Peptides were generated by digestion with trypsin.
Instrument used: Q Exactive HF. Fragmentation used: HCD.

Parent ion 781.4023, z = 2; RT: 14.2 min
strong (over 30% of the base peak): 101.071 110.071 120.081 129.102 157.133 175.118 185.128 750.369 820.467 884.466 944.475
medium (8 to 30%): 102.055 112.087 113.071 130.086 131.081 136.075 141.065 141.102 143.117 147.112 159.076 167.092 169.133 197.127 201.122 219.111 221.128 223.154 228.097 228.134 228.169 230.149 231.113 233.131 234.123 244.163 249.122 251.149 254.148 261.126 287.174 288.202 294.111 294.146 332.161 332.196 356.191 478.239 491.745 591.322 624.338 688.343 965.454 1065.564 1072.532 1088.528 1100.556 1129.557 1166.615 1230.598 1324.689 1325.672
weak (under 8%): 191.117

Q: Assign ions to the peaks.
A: 147.112 is y1 +K, 294.146 is y2 +M(ox), 688.343 is y6, 884.466 is y8 +PV, 1072.532 is y10 +ST, 1129.557 is y11 +G, 1230.598 is y12 +T, 185.128 is b2 +IA, 332.196 is b3 +F, 129.102 is y1-H2O, 130.086 is y1-NH3, 230.149 is y2-CH4SO, 820.467 is y8-CH4SO, 1065.564 is y11-CH4SO, 1166.615 is y12-CH4SO, 157.133 is a2, 254.148 is internal PVG, 478.239 is internal PVGSH, 591.322 is internal PVGSHI, 110.071 is imm(H), 120.081 is imm(F)

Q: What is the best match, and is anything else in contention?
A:
1. IAFTGSTPVGSHIM(ox)K (confidence 99%)

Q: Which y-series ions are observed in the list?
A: y1, y2, y6, y8, y10, y11 and y12.